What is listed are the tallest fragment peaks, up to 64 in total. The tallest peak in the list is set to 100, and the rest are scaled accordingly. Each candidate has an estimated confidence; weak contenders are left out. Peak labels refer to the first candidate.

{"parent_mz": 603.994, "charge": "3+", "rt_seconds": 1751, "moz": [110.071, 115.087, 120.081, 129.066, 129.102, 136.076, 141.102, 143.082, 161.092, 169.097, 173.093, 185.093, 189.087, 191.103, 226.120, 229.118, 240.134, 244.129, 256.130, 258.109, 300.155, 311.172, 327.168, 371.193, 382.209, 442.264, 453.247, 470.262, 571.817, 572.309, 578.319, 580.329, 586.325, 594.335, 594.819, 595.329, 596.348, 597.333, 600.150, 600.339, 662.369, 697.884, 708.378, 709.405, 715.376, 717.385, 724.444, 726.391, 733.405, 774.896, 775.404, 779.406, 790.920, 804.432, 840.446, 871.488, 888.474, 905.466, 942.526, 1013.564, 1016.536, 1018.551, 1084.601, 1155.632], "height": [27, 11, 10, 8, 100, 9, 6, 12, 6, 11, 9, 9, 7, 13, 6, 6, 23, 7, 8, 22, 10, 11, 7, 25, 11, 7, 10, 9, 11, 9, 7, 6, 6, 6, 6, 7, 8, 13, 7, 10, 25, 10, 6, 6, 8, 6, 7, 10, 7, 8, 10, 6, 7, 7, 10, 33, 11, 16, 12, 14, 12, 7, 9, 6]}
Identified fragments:
y8: 871.49
y9 +A: 942.53
y10 +A: 1013.56
y11 +A: 1084.60
y12 +A: 1155.63
y12++: 578.32
y14++ +PA: 662.37
y15++ +A: 697.88
y16++ +A: 733.41
b2 +AA: 143.08
b3 +T: 244.13
b3-H2O: 226.12
b4-H2O: 327.17
b10-H2O: 779.41
a2: 115.09
internal-AAP: 240.13
internal-VEA: 300.16
internal-AAPA: 311.17
internal-PAAAA: 382.21
internal-PAAAAA: 453.25
Top candidate: AATTAAPAAAAAPAKVEAKE - 0.99
Mods: none
Formula: C78H132N22O27
Calculated mass: 1808.9632 Da
Protein: Large ribosomal subunit protein uL10 (RPLP0, P05388)
Protein positions: 283-302
Species: Homo sapiens

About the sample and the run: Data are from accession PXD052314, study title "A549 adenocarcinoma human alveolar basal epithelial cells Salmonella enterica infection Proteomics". Species listed for the study: Escherichia coli and Homo sapiens. Sample details: strain: A549; material: cells. These are peptides measured without any protease digest. Fragmentation: HCD; instrument: Orbitrap Exploris 480.